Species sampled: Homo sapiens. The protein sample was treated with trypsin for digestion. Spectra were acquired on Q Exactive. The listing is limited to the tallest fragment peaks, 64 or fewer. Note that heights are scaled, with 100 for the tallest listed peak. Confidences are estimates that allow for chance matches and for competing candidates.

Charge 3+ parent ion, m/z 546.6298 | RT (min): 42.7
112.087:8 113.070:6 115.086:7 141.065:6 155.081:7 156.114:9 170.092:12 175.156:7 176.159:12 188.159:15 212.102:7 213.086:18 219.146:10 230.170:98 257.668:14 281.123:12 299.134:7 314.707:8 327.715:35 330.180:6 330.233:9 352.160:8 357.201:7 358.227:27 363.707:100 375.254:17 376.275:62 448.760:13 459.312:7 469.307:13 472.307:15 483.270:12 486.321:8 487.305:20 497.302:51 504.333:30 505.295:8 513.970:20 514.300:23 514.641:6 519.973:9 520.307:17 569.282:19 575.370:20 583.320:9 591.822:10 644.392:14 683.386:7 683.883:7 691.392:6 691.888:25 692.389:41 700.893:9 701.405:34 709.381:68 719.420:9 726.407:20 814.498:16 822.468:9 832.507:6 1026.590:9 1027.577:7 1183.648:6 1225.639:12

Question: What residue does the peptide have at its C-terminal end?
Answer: That is lysine (K).

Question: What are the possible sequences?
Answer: (+229.16)-QRPDLGS(+79.97)AQK(+229.16) [near certain, 99%]

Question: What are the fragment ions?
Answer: immonium R-NH3 at 112.087, int. PD at 213.086, cleaved tag at 230.170, b2++ at 257.668, a1 at 330.233, b1 at 358.227, b4++ at 363.707, y1 at 376.275, b6++ at 448.760, b7-H3PO4++ at 483.270, y2-H2O at 486.321, y2-NH3 at 487.305, b2-NH3 at 497.302, y2 at 504.333, parent-H3PO4+++ at 513.970, parent-H3PO4+++ 13C at 514.300, y3 at 575.370, y4-H3PO4 at 644.392, b4-NH3 at 709.381, b4 at 726.407, y6-H3PO4 at 814.498, b5-NH3 at 822.468

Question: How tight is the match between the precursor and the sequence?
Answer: Theoretical m/z = 546.6307, thus error = -1.7 ppm.

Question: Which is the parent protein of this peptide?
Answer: DNA replication licensing factor MCM4 (MCM4, P33991), residues 114 to 123.

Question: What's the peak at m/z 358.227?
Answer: That's b1 at m/z 358.227, in other words the first residue (Q), charge 1+.

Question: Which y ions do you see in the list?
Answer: y1, y2 and y3.